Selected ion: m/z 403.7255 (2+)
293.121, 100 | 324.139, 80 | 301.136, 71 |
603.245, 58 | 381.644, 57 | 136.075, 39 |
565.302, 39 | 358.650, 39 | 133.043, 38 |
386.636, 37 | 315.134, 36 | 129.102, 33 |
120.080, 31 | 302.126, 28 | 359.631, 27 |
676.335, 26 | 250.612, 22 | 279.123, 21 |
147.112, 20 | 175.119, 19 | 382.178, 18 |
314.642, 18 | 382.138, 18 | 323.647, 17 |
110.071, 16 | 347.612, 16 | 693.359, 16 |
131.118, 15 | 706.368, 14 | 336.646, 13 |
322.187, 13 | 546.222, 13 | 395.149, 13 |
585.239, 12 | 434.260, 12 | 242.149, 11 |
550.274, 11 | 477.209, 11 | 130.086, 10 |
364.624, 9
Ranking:
* LQMSSLK: 0.75
Measured neutral mass: 805.436 Da
Marked peaks: 129.102 is y1-H2O | 130.086 is y1-NH3 | 147.112 is y1 | 242.149 is b2 | 434.260 is y4 | 565.302 is y5 | 676.335 is y6-NH3 | 693.359 is y6

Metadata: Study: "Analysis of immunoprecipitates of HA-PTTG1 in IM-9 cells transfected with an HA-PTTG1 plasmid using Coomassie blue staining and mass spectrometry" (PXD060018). The sample under study is from Homo sapiens. Sample conditions: strain: IM-9; material: cells; genotype: overexpression of HA-PTTG1; treatment: anti-HA immunoprecipitation (bait HA-PTTG1); extract: anti-HA agarose immunoprecipitate, SDS-PAGE gel bands. Digestion was done with trypsin. Acquisition: HCD on LTQ Orbitrap.